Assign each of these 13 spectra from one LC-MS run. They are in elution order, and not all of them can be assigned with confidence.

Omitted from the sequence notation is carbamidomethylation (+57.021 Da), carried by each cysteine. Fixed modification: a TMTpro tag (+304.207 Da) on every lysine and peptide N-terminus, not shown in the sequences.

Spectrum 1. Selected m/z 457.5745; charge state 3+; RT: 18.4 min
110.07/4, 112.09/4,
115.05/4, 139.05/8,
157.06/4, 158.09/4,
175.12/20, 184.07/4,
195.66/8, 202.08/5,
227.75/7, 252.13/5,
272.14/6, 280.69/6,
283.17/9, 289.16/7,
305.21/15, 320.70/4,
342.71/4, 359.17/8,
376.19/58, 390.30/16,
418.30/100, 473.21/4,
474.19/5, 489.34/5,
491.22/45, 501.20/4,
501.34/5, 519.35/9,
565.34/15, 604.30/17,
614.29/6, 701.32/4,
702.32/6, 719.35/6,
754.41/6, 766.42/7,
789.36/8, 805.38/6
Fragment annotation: 175.12 [y1 +R], 289.16 [y2 +N], 376.19 [y3 +S], 491.22 [y4 +D], 604.30 [y5 +L], 805.38 [y7 +SN], 418.30 [b1 +L], 565.34 [b2 +M[Oxidation]], 766.42 [b4 +SN], 158.09 [y1-NH3], 272.14 [y2-NH3], 359.17 [y3-NH3], 473.21 [y4-H2O], 474.19 [y4-NH3], 701.32 [y6-NH3], 501.34 [b2-CH4SO], 390.30 [a1], 184.07 [SN-H2O internal], 202.08 [SN internal], 112.09 [R-NH3 immonium], 305.21 [cleaved tag], 702.32 [y6-NH3 iso1]
Best hit: LM[Oxidation]SNLDSNR selected as M+1 - confident, 99%
Mods: oxidation on M2
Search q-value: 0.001

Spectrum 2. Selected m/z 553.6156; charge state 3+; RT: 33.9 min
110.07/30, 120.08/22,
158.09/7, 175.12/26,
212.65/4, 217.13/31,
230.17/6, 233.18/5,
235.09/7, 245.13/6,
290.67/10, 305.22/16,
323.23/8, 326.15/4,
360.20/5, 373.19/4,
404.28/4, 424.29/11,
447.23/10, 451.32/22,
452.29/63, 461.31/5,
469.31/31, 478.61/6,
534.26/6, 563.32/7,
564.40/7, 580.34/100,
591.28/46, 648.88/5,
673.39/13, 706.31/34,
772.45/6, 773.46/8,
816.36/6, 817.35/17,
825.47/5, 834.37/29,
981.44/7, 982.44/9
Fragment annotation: 175.12 [y1 +R], 360.20 [y3 +GQ], 447.23 [y4 +S], 534.26 [y5 +S], 591.28 [y6 +G], 706.31 [y7 +D], 834.37 [y8 +Q], 981.44 [y9 +F], 452.29 [b1 +F], 580.34 [b2 +Q], 158.09 [y1-NH3], 816.36 [y8-H2O], 817.35 [y8-NH3], 563.32 [b2-NH3], 424.29 [a1], 217.13 [PF-CO internal], 245.13 [PF internal], 373.19 [QPF internal], 120.08 [F immonium], 305.22 [cleaved tag], 982.44 [y9 iso1]
Best hit: FQPFQDGSSGQR selected as M+1 - confident, 99%
Mods: only the fixed ones
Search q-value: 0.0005

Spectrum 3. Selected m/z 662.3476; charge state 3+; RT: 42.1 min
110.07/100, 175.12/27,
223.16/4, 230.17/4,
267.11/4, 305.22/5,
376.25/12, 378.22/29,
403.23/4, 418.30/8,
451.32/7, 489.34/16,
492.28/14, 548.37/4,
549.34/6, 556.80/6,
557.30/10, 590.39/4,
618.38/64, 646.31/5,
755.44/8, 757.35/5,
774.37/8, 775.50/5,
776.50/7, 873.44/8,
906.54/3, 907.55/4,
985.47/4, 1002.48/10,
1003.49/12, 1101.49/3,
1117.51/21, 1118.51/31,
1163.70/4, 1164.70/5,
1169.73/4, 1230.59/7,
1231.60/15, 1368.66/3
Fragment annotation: 175.12 [y1 +R], 403.23 [y3 +ID], 646.31 [y5 +NE], 774.37 [y6 +Q], 873.44 [y7 +V], 1002.48 [y8 +E], 1117.51 [y9 +D], 1230.59 [y10 +I], 376.25 [b1 +A], 489.34 [b2 +I], 618.38 [b3 +E], 755.44 [b4 +H], 378.22 [b4^2+], 492.28 [b6^2+ +ID], 556.80 [b7^2+ +E], 757.35 [y6-NH3], 985.47 [y8-NH3], 590.39 [a3], 267.11 [EH internal], 110.07 [H immonium], 305.22 [cleaved tag], 1003.49 [y8 iso1]
Best hit: AIEHIDEVQNEIDR - confident, 99%
Mods: only the fixed ones
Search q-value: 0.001

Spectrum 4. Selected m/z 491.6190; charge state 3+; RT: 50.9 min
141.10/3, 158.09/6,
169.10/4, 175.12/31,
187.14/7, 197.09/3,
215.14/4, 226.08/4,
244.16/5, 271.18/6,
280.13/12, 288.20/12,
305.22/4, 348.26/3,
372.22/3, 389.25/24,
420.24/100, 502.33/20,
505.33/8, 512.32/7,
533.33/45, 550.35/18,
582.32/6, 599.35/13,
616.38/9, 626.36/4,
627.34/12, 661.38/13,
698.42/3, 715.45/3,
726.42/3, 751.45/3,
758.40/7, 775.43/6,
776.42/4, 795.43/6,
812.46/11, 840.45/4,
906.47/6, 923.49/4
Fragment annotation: 175.12 [y1 +R], 288.20 [y2 +L], 389.25 [y3 +T], 502.33 [y4 +I], 616.38 [y5 +N], 715.45 [y6 +V], 812.46 [y7 +N[Ammonia-loss]], 420.24 [b1 +D], 533.33 [b2 +L], 661.38 [b3 +Q], 758.40 [b4 +N[Ammonia-loss]], 158.09 [y1-NH3], 271.18 [y2-NH3], 372.22 [y3-NH3], 599.35 [y5-NH3], 698.42 [y6-NH3], 795.43 [y7-NH3], 923.49 [y8-NH3], 505.33 [a2], 169.10 [N[Ammonia-loss]V-CO internal], 187.14 [IT-CO internal], 197.09 [N[Ammonia-loss]V internal], 215.14 [IT internal], 226.08 [QN[Ammonia-loss] internal], 305.22 [cleaved tag]
Best hit: DLQN[Ammonia-loss]VNITLR - doubtful, 35%; alternatively DLQNVN[Ammonia-loss]ITLR - doubtful, 35%; alternatively other - doubtful, 30%
The doubt is over which residue is modified.

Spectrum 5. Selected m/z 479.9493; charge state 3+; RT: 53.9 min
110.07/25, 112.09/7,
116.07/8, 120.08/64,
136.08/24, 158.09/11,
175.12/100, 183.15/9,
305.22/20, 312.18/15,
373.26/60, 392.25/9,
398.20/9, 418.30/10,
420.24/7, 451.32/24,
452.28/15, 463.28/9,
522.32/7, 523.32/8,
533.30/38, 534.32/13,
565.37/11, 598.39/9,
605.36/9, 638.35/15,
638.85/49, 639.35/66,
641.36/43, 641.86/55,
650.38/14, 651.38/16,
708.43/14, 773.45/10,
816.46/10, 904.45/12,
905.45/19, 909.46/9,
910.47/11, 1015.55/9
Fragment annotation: 175.12 [y1 +R], 373.26 [y3 +VV], 312.18 [y5^2+ +ID[Cation:Na]], 463.28 [b2 +TG], 534.32 [b3 +A], 605.36 [b4 +A], 158.09 [y1-NH3], 816.46 [y7-NH3], 1015.55 [y10-NH3], 112.09 [R-NH3 immonium], 305.22 [cleaved tag]
Best hit: TGAAPIIDVVR, carrying a sodium ion in place of a proton (+21.982 Da) at an undetermined site - fairly confident, 90%

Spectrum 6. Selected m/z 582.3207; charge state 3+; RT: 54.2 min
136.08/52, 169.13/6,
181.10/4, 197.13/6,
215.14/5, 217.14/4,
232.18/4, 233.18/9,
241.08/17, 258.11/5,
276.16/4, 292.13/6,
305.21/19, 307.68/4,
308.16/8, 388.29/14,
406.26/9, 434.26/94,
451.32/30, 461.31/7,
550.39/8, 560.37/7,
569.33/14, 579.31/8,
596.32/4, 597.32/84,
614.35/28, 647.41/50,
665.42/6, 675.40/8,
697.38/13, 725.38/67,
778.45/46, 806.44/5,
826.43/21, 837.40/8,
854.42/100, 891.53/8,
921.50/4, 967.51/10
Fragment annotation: 451.32 [y1 +K], 550.39 [y2 +V], 647.41 [y3 +N[Ammonia-loss]], 778.45 [y4 +M], 891.53 [y5 +L], 434.26 [b1 +E], 597.32 [b2 +Y], 725.38 [b3 +Q], 854.42 [b4 +E], 967.51 [b5 +L], 579.31 [b2-H2O], 837.40 [b4-NH3], 406.26 [a1], 569.33 [a2], 697.38 [a3], 826.43 [a4], 258.11 [QE internal], 292.13 [YQ internal], 136.08 [Y immonium], 305.21 [cleaved tag]
Best hit: EYQELMN[Ammonia-loss]VK - leaning, 75%; alternatively other - doubtful, 25%

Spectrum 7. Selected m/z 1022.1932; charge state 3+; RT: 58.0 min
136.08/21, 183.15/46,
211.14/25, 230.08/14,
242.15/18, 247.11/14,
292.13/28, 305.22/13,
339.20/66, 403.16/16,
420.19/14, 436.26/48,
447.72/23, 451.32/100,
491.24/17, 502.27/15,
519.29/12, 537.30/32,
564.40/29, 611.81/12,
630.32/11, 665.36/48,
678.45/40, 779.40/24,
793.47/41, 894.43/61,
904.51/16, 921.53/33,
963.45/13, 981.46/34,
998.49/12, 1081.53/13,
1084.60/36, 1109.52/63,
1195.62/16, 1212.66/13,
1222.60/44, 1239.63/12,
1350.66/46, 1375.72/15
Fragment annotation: 451.32 [y1 +K], 564.40 [y2 +I], 678.45 [y3 +N], 793.47 [y4 +D], 921.53 [y5 +Q], 1084.60 [y6 +Y], 1212.66 [y7 +Q], 1375.72 [y8 +Y], 436.26 [b1 +M], 537.30 [b2 +T], 665.36 [b3 +Q], 779.40 [b4 +N], 894.43 [b5 +D], 981.46 [b6 +S], 1109.52 [b7 +Q], 1222.60 [b8 +L], 1350.66 [b9 +Q], 904.51 [y5-NH3], 1195.62 [y7-NH3], 519.29 [b2-H2O], 963.45 [b6-H2O], 1081.53 [a7], 183.15 [PI-CO internal], 211.14 [PI internal], 230.08 [ND internal], 242.15 [QL internal], 292.13 [QY internal], 339.20 [LQP internal], 420.19 [QYQ internal], 502.27 [PIQY internal], 630.32 [PIQYQ internal], 136.08 [Y immonium], 305.22 [cleaved tag]
Best hit: MTQNDSQLQPIQYQYQDNIK selected as M+1 - leaning, 75%; alternatively MTQNDSQLQPIQ[Deamidated]YQYQDNIK - doubtful, 20%
The 1 Da shift has two readings: isotope or deamidation.

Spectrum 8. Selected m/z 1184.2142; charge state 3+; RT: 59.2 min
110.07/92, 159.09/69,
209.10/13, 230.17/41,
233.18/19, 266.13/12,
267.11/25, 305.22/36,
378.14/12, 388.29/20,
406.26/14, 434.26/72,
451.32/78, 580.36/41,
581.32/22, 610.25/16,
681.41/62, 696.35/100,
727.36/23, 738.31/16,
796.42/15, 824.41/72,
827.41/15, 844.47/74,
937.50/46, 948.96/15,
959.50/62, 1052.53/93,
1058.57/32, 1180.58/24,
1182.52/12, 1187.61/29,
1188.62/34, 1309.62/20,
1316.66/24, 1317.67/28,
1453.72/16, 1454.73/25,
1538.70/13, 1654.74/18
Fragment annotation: 451.32 [y1 +K], 580.36 [y2 +E], 681.41 [y3 +T], 844.47 [y4 +Y], 959.50 [y5 +D], 1058.57 [y6 +V], 1187.61 [y7 +E], 1316.66 [y8 +E], 1453.72 [y9 +H], 727.36 [y9^2+], 434.26 [b1 +E], 696.35 [b3 +FD], 824.41 [b4 +Q], 937.50 [b5 +L], 1052.53 [b6 +D], 1180.58 [b7 +Q], 1309.62 [b8 +E], 1538.70 [b10 +ND], 406.26 [a1], 796.42 [a4], 209.10 [AH internal], 266.13 [GAH internal], 267.11 [HE internal], 110.07 [H immonium], 159.09 [W immonium], 305.22 [cleaved tag], 1188.62 [y7 iso1], 1317.67 [y8 iso1], 1454.73 [y9 iso1]
Best hit: EFDQLDQENDDGWAGAHEEVDYTEK selected as M+2 - confident, 98%
Mods: only the fixed ones
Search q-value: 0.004

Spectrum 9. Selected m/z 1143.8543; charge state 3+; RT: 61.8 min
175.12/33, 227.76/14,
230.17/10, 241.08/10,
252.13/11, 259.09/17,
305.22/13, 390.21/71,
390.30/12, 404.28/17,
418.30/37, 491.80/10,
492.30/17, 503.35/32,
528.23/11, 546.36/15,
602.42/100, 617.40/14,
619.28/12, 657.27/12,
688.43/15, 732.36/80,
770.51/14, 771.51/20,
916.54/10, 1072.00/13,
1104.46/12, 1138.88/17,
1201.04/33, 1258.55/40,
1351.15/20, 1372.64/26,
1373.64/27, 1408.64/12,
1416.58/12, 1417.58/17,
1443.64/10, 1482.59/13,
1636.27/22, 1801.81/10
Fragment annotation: 175.12 [y1 +R], 404.28 [b1 +V], 503.35 [b2 +V], 602.42 [b3 +V], 770.51 [b5 +PA], 528.23 [PATEE internal], 657.27 [PATEEE internal], 305.22 [cleaved tag], 771.51 [b5 iso1]
Best hit: VVVPATEEEAEVDEFPTDGEM[Oxidation]SAQEEDR selected as M+1 - tentative, 55%; alternatively other - tentative, 45%

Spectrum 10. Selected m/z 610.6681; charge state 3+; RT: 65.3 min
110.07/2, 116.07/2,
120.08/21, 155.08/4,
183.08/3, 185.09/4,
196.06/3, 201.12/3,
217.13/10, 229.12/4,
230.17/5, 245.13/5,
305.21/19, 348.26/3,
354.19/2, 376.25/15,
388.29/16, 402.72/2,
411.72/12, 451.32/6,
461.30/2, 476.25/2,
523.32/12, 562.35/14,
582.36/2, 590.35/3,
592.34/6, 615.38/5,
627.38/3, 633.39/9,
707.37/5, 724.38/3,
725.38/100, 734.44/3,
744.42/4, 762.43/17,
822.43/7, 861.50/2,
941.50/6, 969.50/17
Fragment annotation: 451.32 [y1 +K], 562.35 [y2 +E[Dehydrated]], 633.39 [y3 +A], 762.43 [y4 +E], 861.50 [y5 +V], 376.25 [b1 +A], 523.32 [b2 +F], 725.38 [b4 +SD], 822.43 [b5 +P], 969.50 [b6 +F], 615.38 [y3-H2O], 744.42 [y4-H2O], 592.34 [b3-H2O], 707.37 [b4-H2O], 348.26 [a1], 582.36 [a3], 941.50 [a6], 155.08 [AE[Dehydrated]-CO internal], 183.08 [AE[Dehydrated] internal], 201.12 [VE-CO internal], 217.13 [PF-CO internal], 229.12 [VE internal], 245.13 [PF internal], 120.08 [F immonium], 305.21 [cleaved tag]
Best hit: AFSDPFVEAE[Dehydrated]K - fairly confident, 90%
Mods: dehydration on E10
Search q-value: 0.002

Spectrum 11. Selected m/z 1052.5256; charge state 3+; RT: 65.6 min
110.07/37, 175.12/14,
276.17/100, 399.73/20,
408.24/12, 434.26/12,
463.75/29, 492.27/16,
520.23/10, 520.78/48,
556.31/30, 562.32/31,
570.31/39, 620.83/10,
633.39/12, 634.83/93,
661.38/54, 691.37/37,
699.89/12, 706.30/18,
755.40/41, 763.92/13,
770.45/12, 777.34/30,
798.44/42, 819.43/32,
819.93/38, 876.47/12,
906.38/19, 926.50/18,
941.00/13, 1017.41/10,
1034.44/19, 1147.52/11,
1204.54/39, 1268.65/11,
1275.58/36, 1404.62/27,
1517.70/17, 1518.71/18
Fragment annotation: 175.12 [y1 +R], 276.17 [y2 +T], 520.23 [y4 +ED], 706.30 [y6 +GE], 777.34 [y7 +A], 906.38 [y8 +E], 1034.44 [y9 +Q], 1147.52 [y10 +L], 1204.54 [y11 +G], 1275.58 [y12 +A], 1404.62 [y13 +E], 1517.70 [y14 +L], 434.26 [b1 +E], 562.32 [b2 +Q], 661.38 [b3 +V], 798.44 [b4 +H], 399.73 [b4^2+], 926.50 [b5 +Q], 463.75 [b5^2+], 492.27 [b6^2+ +G], 520.78 [b7^2+ +G], 570.31 [b8^2+ +V], 1268.65 [b9 +E], 634.83 [b9^2+], 691.37 [b10^2+ +L], 755.40 [b11^2+ +Q], 819.43 [b12^2+ +Q], 1017.41 [y9-NH3], 633.39 [a3], 770.45 [a4], 110.07 [H immonium], 819.93 [b12^2+ iso1], 1518.71 [y14 iso1]
Best hit: EQVHQGGVELQQLEAGLQEAGEEDTR selected as M+1 - fairly confident, 95%
Mods: only the fixed ones
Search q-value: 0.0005

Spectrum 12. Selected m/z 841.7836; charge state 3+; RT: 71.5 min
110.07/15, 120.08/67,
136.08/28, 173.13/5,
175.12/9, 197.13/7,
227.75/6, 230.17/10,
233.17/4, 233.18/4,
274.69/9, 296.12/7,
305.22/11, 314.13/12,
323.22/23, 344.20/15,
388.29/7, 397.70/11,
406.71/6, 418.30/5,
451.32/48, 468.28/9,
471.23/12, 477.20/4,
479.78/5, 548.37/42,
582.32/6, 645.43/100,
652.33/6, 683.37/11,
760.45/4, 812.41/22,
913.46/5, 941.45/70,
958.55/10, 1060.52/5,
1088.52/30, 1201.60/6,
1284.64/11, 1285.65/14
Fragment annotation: 451.32 [y1 +K], 548.37 [y2 +P], 274.69 [y2^2+], 645.43 [y3 +P], 323.22 [y3^2+], 760.45 [y4 +D], 958.55 [y6 +PT], 479.78 [y6^2+], 468.28 [b1 +Y], 582.32 [b2 +N], 683.37 [b3 +T], 812.41 [b4 +E], 941.45 [b5 +E], 1088.52 [b6 +F], 1201.60 [b7 +I], 1284.64 [b8-H2O], 913.46 [a5], 1060.52 [a6], 296.12 [PTD-H2O internal], 314.13 [PTD internal], 477.20 [YPTD internal], 120.08 [F immonium], 136.08 [Y immonium], 305.22 [cleaved tag], 1285.65 [b8-H2O iso1]
Best hit: YNTEEFITVYPTDPPK selected as M+1 - confident, 99%
Mods: only the fixed ones
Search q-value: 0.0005

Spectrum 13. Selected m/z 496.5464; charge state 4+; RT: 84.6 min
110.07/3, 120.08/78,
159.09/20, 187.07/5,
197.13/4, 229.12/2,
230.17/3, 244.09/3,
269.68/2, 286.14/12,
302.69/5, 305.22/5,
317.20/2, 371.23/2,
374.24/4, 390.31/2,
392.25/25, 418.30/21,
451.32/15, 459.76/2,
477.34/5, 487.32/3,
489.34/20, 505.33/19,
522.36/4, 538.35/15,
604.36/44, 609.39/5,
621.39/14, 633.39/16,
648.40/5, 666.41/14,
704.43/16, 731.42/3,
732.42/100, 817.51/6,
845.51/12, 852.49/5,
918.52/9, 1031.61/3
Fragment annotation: 451.32 [y1 +K], 538.35 [y2 +S], 269.68 [y2^2+], 609.39 [y3 +A], 666.41 [y4 +G], 852.49 [y5 +W], 392.25 [b1 +S], 505.33 [b2 +I], 633.39 [b3 +Q], 918.52 [b6 +LDG], 1031.61 [b7 +L], 648.40 [y4-H2O], 487.32 [b2-H2O], 477.34 [a2], 286.14 [LDG internal], 159.09 [W immonium], 305.22 [cleaved tag]
Best hit: SIQLDGLVWGASK selected as M+1 - confident, 99%
Mods: only the fixed ones
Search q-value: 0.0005

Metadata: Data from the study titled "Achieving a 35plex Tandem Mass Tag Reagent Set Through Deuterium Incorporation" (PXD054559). Taxon: Homo sapiens. Recorded for this sample: material: cells. Cleavage enzyme: trypsin. For these spectra the fragmentation method was HCD.